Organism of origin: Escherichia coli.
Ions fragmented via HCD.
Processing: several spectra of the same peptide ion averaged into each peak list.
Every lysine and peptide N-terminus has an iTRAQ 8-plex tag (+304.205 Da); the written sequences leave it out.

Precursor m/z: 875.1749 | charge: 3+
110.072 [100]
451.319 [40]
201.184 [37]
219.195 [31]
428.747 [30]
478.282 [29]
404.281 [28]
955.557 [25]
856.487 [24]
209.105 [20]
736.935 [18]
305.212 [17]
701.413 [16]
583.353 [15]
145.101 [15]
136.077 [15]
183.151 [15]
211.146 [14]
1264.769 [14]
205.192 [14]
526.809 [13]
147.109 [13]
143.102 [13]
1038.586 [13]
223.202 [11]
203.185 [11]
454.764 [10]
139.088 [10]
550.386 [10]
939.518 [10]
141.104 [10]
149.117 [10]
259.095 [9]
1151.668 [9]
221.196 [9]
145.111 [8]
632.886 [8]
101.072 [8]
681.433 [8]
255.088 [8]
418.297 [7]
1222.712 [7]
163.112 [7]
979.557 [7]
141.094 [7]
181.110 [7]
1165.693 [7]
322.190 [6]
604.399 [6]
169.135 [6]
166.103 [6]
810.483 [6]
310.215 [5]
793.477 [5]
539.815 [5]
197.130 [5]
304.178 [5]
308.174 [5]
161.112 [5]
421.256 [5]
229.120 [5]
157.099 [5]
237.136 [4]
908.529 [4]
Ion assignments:
| m/z | ion |
|---|---|
| 451.319 | y1 +K |
| 550.386 | y2 +V |
| 681.433 | y3 +M |
| 810.483 | y4 +E |
| 939.518 | y5 +E |
| 1038.586 | y6 +V |
| 1151.668 | y7 +I |
| 1222.712 | y8 +A |
| 404.281 | b1 +V |
| 604.399 | b3 +LS |
| 856.487 | b5 +HD |
| 428.747 | b5(2+) |
| 955.557 | b6 +V |
| 478.282 | b6(2+) |
| 526.809 | b7(2+) +P |
| 1165.693 | b8 +L |
| 583.353 | b8(2+) |
| 1264.769 | b9 +V |
| 632.886 | b9(2+) |
| 701.413 | b10(2+) +H |
| 736.935 | b11(2+) +A |
| 793.477 | b12(2+) +I |
| 169.135 | internal VP-CO |
| 181.110 | internal HA-CO |
| 183.151 | internal PL-CO |
| 197.130 | internal VP |
| 209.105 | internal HA |
| 211.146 | internal PL |
| 229.120 | internal VE |
| 237.136 | internal VH |
| 259.095 | internal EE |
| 308.174 | internal VHA |
| 310.215 | internal VPL |
| 322.190 | internal HAI |
| 421.256 | internal LVHA |
| 110.072 | imm. H |
| 305.212 | intact tag |
Proposed sequence: VLSHDVPLVHAIVEEMVK [firm]
Elemental formula: C105[13C]14H199N29[15N]2O32S
Theoretical neutral mass: 2622.5029 Da